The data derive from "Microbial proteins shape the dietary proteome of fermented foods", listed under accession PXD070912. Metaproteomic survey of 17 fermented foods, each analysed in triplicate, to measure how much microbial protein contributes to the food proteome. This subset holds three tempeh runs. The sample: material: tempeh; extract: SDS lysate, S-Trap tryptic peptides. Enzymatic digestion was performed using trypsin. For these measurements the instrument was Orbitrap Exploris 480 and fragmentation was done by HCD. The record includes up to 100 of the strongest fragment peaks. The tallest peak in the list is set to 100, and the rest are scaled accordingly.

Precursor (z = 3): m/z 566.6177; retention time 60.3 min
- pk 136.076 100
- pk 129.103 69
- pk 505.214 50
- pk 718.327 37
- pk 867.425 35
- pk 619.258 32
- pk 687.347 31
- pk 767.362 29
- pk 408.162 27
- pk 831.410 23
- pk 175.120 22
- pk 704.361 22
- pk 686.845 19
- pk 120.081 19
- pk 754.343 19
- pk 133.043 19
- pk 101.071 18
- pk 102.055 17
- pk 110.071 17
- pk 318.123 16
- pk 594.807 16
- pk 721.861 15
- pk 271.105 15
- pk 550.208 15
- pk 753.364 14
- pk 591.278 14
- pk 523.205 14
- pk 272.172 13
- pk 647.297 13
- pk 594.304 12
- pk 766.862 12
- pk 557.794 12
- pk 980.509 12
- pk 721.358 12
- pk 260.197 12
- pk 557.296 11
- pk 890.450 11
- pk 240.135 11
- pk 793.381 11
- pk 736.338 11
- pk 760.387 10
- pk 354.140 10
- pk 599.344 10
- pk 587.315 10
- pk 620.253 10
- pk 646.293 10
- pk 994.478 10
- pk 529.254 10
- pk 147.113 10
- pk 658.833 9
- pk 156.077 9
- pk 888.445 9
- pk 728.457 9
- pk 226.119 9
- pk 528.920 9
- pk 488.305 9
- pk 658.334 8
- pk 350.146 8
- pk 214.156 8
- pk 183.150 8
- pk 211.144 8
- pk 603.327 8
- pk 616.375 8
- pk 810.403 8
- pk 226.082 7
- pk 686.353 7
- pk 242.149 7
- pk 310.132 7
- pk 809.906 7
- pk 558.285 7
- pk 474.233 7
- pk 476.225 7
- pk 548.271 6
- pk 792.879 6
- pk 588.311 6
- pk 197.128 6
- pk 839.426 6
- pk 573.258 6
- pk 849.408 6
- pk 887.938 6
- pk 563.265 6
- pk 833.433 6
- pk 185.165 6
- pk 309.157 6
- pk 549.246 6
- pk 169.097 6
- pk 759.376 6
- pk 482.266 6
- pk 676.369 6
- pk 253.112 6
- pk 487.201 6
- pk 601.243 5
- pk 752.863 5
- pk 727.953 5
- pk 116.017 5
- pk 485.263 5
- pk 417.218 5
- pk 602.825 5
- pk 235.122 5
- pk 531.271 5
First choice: IPAGTTYYLVNPHDH
Conf.: 0.99
Mods: none | Formula: C78H112N20O23 | Monoisotopic mass: 1696.8209 Da | Error: +6.1 ppm | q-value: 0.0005 | Termini: one end was not made by the enzyme | Order taken from the database: A3-Y7
Annotated peaks:
  110.071 immonium H
  136.076 immonium Y
  156.077 y1+
  183.150 a2+
  211.144 b2+
  226.119 PAG internal
  253.112 y4++
  271.105 y2+
  310.132 y5++
  350.146 PHD internal
  408.162 y3+
  487.201 y4-H2O+
  505.214 y4+
  528.920 y14+++
  529.254 y14+++ isotope
  591.278 PAGTTY internal
  601.243 y5-H2O+
  619.258 y5+
  676.369 a7+
  686.353 b7-H2O+
  704.361 b7+
  718.327 y6+
  792.879 y14++
  793.381 y14++ isotope
  831.410 y7+
  839.426 a8+
  849.408 b8-H2O+
  867.425 b8+
  980.509 b9+
  994.478 y8+